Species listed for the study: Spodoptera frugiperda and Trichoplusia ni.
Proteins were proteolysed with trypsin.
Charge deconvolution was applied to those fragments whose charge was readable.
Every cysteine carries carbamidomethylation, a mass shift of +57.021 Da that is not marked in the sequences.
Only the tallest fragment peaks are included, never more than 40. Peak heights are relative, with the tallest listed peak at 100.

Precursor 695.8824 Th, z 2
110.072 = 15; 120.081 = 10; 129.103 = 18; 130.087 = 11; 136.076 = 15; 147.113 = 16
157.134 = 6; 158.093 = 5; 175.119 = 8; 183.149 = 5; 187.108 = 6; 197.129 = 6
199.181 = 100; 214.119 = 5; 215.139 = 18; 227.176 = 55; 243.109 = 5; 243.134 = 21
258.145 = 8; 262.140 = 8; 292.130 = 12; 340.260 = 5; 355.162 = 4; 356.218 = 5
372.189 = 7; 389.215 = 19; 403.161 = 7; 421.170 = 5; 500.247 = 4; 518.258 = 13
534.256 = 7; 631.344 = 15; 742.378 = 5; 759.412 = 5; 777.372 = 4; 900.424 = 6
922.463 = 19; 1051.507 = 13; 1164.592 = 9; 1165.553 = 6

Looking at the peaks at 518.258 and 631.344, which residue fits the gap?
Observed difference: 113.086. Matching residue: leucine or isoleucine (L/I). Residue mass: 113.084.

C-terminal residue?
It is lysine (K).

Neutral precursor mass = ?
1389.750 Da, from (m/z − 1.00728) × 2.

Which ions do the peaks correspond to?
y1 +K: 147.113
y3 +NQ: 389.215
y4 +E: 518.258
y5 +L: 631.344
y7 +YQ: 922.463
y8 +E: 1051.507
y9 +I: 1164.592
b2 +II: 227.176
b3 +I: 340.260
y1-H2O: 129.103
y1-NH3: 130.087
y2-NH3: 258.145
y3-NH3: 372.189
y4-H2O: 500.247
y6-NH3: 742.378
a2: 199.181
IE-CO internal: 215.139
NQ internal: 243.109
IE internal: 243.134
YQ internal: 292.130
IIE internal: 356.218
EYQ-H2O internal: 403.161
EYQ internal: 421.170
IEYQ internal: 534.256
immonium Y: 136.076

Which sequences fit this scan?
IIIEYQLENQK (prob. 99%)

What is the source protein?
Origin recognition complex subunit 2 (LOC118268593, A0A9R0D3S1, Spodoptera frugiperda), residues 471 to 481 (other genes whose proteins hold it: 1).

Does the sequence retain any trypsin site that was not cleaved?
No site was missed.

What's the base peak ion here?
The peak at m/z 199.181 belongs to a2, i.e. the first 2 residues (II), charge 1+, minus CO.